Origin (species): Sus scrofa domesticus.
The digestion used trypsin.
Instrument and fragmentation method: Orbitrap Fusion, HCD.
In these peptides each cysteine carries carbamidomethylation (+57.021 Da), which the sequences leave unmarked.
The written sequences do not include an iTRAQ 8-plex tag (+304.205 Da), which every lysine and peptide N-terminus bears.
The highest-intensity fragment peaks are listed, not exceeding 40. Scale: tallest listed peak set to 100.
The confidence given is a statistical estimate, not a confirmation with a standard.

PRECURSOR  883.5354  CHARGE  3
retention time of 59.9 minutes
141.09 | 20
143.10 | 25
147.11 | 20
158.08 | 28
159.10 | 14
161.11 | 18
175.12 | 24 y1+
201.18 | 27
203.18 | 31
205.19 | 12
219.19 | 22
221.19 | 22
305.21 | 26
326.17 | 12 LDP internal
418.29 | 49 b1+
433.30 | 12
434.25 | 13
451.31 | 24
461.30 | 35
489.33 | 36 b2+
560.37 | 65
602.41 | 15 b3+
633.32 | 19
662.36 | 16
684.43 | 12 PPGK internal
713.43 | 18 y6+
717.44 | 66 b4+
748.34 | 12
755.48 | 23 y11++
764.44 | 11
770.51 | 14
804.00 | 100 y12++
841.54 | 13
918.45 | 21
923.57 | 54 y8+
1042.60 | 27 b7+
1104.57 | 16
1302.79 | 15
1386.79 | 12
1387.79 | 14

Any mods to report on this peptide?
No, none.

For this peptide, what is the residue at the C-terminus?
Arginine, written R.

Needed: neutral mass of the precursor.
The expression (m/z − 1.00728) × 3 evaluates to 2647.584 Da.

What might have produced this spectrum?
LALDPIDPPGKPIPLNITR (almost certain)

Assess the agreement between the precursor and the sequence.
The error is -1.6 ppm, given a calculated m/z of 883.5368.

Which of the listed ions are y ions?
y1, y6, y8, y11 and y12.

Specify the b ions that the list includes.
b1, b2, b3, b4 and b7.